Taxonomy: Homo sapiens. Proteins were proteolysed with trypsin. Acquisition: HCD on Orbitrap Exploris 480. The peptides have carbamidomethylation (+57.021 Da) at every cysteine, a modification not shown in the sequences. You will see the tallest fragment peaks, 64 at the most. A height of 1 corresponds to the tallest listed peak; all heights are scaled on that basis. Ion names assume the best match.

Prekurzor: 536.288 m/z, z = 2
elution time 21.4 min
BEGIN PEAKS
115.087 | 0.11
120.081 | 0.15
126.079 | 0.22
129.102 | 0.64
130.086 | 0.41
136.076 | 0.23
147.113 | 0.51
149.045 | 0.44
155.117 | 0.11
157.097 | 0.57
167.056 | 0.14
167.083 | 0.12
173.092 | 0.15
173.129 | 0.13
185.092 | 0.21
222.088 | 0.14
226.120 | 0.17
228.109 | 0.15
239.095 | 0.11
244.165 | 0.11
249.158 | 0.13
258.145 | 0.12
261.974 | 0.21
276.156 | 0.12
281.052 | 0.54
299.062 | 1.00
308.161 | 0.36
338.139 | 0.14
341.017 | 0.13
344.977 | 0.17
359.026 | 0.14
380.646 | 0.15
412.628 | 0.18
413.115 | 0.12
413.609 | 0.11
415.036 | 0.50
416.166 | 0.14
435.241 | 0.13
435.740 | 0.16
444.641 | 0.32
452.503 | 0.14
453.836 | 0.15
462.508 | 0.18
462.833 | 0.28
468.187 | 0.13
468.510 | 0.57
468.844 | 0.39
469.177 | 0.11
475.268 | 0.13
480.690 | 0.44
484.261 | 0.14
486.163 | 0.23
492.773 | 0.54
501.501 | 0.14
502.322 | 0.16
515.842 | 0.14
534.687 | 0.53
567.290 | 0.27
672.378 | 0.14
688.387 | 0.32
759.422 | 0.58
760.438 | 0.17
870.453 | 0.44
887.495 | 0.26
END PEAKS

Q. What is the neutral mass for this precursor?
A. It comes to 1070.561 Da, via (m/z − 1.00728) × 2.

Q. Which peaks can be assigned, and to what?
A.
ion	m/z
y1-H2O	129.102
y7	759.422
a2	157.097
y9 2+	492.773
y1	147.113
y8-NH3	870.453
y1-NH3	130.086
y6	688.387
y8	887.495
b2	185.092
y4	502.322
y9-NH3 2+	484.261
y8-H2O 2+	435.241
y2-H2O	258.145
b2-H2O	167.083
y2	276.156

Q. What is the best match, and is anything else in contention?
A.
- SPQAADLLEK (prob. 99%)

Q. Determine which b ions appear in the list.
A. b2.

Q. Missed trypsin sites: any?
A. The peptide contains none.

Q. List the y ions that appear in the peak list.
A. y1, y2, y4, y6, y7, y8 and y9.